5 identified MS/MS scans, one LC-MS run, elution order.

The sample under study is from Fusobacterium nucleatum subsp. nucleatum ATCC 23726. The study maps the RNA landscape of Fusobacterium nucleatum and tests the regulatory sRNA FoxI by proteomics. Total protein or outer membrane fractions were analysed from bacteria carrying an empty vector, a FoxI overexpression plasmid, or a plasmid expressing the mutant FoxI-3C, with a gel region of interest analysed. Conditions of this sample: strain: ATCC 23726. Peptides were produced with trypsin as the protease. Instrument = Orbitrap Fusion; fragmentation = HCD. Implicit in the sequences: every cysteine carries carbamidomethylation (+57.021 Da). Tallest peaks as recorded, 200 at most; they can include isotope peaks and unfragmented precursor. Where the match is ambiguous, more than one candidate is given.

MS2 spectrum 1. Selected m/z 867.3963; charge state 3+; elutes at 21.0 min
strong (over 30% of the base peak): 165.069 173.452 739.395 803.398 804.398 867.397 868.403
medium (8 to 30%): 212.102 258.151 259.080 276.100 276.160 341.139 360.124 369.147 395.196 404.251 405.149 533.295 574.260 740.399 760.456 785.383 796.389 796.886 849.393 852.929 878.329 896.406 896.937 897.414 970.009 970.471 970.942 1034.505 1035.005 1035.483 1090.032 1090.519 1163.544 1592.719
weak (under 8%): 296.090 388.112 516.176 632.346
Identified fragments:
y2 276.160
y3 404.251
y4 533.295
y6 760.456
y14++ 796.389
y15++ 852.929
y18++ 1034.505
b2 276.100
b3 405.149
y2-H2O 258.151
y19-NH3++ 1090.032
b2-CH4SO 212.102
b2-NH3 259.080
b3-NH3 388.112
b4-NH3 516.176
b7-H2O 878.329
parent+++ 867.397
y14++ iso1 796.886
y18++ iso1 1035.005
Top hit: M[Oxidation]QEQEFSLSQENNSGDKVEKEK
Estimated confidence: strong
Mass error: -1.4 ppm | Backbone bonds with an ion: 9 of 21 | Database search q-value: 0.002 | From protein: Uncharacterized protein (HMPREF0397_0003, D5R9W8) | Order taken from the database: M1-Q2, E5-S7, S9-D16, K17-V18, E21-K22

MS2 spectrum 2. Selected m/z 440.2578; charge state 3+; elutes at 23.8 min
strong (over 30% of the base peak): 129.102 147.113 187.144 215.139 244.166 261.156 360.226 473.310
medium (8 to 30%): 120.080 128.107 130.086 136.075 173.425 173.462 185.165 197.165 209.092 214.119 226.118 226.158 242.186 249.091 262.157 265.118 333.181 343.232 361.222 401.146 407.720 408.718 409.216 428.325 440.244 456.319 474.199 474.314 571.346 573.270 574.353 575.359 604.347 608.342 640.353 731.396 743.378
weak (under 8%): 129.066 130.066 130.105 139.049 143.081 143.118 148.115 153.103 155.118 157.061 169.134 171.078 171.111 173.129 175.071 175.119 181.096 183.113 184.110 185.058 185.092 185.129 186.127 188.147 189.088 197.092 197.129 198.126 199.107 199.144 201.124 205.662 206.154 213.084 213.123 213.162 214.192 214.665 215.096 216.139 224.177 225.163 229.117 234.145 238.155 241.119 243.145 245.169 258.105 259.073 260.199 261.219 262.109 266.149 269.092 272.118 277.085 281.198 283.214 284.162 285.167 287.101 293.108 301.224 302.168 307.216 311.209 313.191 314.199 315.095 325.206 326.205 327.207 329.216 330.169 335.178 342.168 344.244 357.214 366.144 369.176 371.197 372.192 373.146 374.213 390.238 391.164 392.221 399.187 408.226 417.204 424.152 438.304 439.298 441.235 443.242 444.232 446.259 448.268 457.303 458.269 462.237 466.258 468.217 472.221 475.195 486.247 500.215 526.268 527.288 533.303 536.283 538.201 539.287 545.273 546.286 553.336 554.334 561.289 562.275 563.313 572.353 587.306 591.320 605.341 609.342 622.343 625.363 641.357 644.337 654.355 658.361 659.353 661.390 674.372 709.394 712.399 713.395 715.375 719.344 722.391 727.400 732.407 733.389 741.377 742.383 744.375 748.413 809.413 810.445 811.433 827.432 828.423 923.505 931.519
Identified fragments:
y1 147.113
y2 261.156
y3 360.226
y4 473.310
y5 574.353
y6 661.390
y7 748.413
y10++ 539.287
b2 242.186
b3 343.232
b4 456.319
b5 571.346
y1-H2O 129.102
y1-NH3 130.086
y2-H2O 243.145
y7-NH3 731.396
b2-H2O 224.177
b2-NH3 225.163
b3-NH3 326.205
b4-H2O 438.304
b5-H2O 553.336
b7-H2O 727.400
a2 214.192
a4 428.325
int. TID 330.169
y1-H2O iso1 130.105
y1 iso1 148.115
y2 iso1 262.157
y4 iso1 474.314
b5 iso1 572.353
y5 iso1 575.359
Top hit: KITIDSSTLVNK
Estimated confidence: very strong
Mass error: +0.9 ppm | Backbone bonds with an ion: 10 of 11 | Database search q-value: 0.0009 | From protein: 1-deoxy-D-xylulose 5-phosphate reductoisomerase (dxr, Q8R622) | Order taken from the database: K1-I2
Likely interfering peptide: M[Oxidation]EFNVPK (2+, m/z 440.72): y2 244.166, b2 277.085, b3 424.152, b4 538.201, y5 604.347, y6 733.389

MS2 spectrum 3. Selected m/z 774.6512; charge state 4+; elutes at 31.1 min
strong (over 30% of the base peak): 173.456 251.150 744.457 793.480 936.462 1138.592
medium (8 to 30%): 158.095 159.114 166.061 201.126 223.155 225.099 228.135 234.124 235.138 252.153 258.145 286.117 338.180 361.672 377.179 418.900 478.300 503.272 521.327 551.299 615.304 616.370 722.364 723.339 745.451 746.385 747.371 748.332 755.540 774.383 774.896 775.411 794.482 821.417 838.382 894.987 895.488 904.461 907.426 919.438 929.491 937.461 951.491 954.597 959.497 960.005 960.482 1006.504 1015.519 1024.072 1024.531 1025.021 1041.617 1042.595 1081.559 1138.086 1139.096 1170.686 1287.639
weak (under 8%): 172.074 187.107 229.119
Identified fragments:
y4 503.272
y5 616.370
y6 744.457
y8 954.597
y9 1041.617
y9++ 521.327
y10 1170.686
y15++ 894.987
y16++ 959.497
y19++ 1138.086
y26++++ 746.385
b2 251.150
b3 338.180
b5 551.299
b7 722.364
b8 821.417
b9 936.462
y2-H2O 258.145
y17-NH3++ 1015.519
b9-NH3 919.438
a2 223.155
int. SV-CO 159.114
int. SV 187.107
int. HS 225.099
int. LN 228.135
int. DL 229.119
int. NNG 286.117
b2 iso1 252.153
y15++ iso1 895.488
b9 iso1 937.461
y16++ iso1 960.005
y19++ iso1 1138.592
y19++ iso2 1139.096
Top hit: LHSVNNGVDLEEFDKDIESPIKLNLEK
Estimated confidence: very strong
Mass error: -2.1 ppm | Backbone bonds with an ion: 15 of 26 | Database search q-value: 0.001 | From protein: Glycosyltransferase, group 1 family protein (HMPREF0397_1952, D5RFG7) | Order taken from the database: V4-N5, N6-G7, L10-E11, F13-I17, P20-I21, N24-K27

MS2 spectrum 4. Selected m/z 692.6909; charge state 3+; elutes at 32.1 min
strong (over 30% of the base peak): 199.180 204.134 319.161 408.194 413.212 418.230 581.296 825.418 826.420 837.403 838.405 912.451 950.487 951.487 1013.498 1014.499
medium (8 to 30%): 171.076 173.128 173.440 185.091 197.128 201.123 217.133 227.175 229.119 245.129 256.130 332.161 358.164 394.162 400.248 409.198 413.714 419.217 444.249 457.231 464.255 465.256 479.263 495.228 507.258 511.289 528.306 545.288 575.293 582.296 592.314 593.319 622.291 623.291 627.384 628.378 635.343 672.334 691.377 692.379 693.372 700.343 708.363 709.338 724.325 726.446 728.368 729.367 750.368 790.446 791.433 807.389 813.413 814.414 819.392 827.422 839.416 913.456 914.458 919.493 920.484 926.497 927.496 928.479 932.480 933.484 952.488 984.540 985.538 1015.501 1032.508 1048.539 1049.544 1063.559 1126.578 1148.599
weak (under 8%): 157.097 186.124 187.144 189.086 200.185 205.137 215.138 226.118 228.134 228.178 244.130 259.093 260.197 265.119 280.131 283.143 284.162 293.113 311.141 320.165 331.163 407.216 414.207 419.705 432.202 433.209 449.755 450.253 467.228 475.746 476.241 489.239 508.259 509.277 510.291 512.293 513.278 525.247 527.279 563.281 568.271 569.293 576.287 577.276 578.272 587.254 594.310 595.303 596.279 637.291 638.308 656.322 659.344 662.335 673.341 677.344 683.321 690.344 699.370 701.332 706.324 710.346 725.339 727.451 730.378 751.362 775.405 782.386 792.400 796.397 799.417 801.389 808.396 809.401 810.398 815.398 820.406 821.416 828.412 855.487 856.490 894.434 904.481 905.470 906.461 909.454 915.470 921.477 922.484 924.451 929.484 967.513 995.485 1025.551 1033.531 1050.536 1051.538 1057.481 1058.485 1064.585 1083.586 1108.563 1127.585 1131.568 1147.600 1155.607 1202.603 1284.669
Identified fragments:
y2 204.134
y3 319.161
y4 418.230
y5 581.296
y6 728.368
y7 825.418
y7++ 413.212
y8 912.451
y9 1013.498
y9++ 507.258
y10 1126.578
b2 201.123
b4 444.249
b5 545.288
b6 708.363
b7 837.403
b8 950.487
b8++ 475.746
b9 1063.559
y2-H2O 186.124
y5-H2O 563.281
y7-H2O 807.389
y8-H2O 894.434
y9-H2O 995.485
y10-H2O 1108.563
b5-H2O 527.279
b6-H2O 690.344
b7-H2O 819.392
b8-H2O 932.480
b8-NH3++ 467.228
b10-NH3 1147.600
a2 173.128
int. SP-CO 157.097
int. TS-H2O 171.076
int. SP 185.091
int. LT-CO 187.144
int. TS 189.086
int. LT-H2O 197.128
int. LT 215.138
int. PF-CO 217.133
int. DK 244.130
int. PF 245.129
int. TY 265.119
int. FY-CO 283.143
int. YE 293.113
int. FY 311.141
int. SDK 331.163
int. SPF 332.161
int. TYE 394.162
int. PFY 408.194
int. TSPF 433.209
int. SPFY 495.228
int. PFYVD 622.291
y2 iso1 205.137
y3 iso1 320.165
int. PFY iso1 409.198
y7++ iso1 413.714
y5 iso1 582.296
int. PFYVD iso1 623.291
y6 iso1 729.367
y7-H2O iso1 808.396
y7 iso1 826.420
y7 iso2 827.422
b7 iso1 838.405
b7 iso2 839.416
y8 iso1 913.456
y8 iso2 914.458
b8-H2O iso1 933.484
b8 iso1 951.487
b8 iso2 952.488
y9 iso1 1014.499
y9 iso2 1015.501
y10 iso1 1127.585
Top hit: ISDKTYEILTSPFYVDGK
Estimated confidence: very strong
Mass error: +2.2 ppm | Backbone bonds with an ion: 14 of 17 | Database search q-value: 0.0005 | From protein: Threonine/alanine tRNA ligase second additional domain protein (HMPREF0397_2077, D5RFU2) | Order taken from the database: I1-S2, D3-K4, G17-K18
Likely interfering peptide: LINDKNNIVEEVVQGM[Oxidation]IK (3+, m/z 691.37): b2 227.175, y2 260.197, y4 464.255, y5 592.314, y8 919.493, y9 1048.539

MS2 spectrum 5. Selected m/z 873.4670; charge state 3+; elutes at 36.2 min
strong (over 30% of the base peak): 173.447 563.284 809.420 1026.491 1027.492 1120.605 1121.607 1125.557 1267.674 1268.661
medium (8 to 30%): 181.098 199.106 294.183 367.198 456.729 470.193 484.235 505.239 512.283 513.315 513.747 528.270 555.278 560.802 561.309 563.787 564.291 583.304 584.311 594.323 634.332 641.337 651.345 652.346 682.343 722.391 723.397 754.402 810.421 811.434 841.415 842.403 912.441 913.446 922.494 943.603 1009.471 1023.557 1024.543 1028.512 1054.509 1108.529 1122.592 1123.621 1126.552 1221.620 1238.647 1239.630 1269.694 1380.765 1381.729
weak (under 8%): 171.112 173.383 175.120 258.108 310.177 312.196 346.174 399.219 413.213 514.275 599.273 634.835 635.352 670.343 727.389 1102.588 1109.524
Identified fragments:
y2 310.177
y3 367.198
y5 594.323
y6 651.345
y7 722.391
y8 809.420
y9 922.494
y10 1023.557
y10++ 512.283
y11 1120.605
y11++ 560.802
y12 1267.674
y12++ 634.332
y13 1380.765
b5 484.235
b6 583.304
b7 670.343
b9 841.415
b10 912.441
b11 1026.491
b12 1125.557
b13 1238.647
y11-H2O 1102.588
b11-NH3 1009.471
b12-NH3 1108.529
b13-NH3 1221.620
int. IG 171.112
int. PT-H2O 181.098
int. PT 199.106
b6 iso1 584.311
y12++ iso1 634.835
y6 iso1 652.346
y7 iso1 723.397
y8 iso1 810.421
b10 iso1 913.446
b11 iso1 1027.492
b12-NH3 iso1 1109.524
y11 iso1 1121.607
b12 iso1 1126.552
Top hit: APLSDVSGNANVLIFPTLSAGNIGYK
Estimated confidence: very strong
Mass error: +1.5 ppm | Backbone bonds with an ion: 18 of 25 | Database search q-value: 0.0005 | From protein: Phosphate acetyltransferase (pta, D5RD20) | Order taken from the database: A1-D5, G8-N9, N22-I23, Y25-K26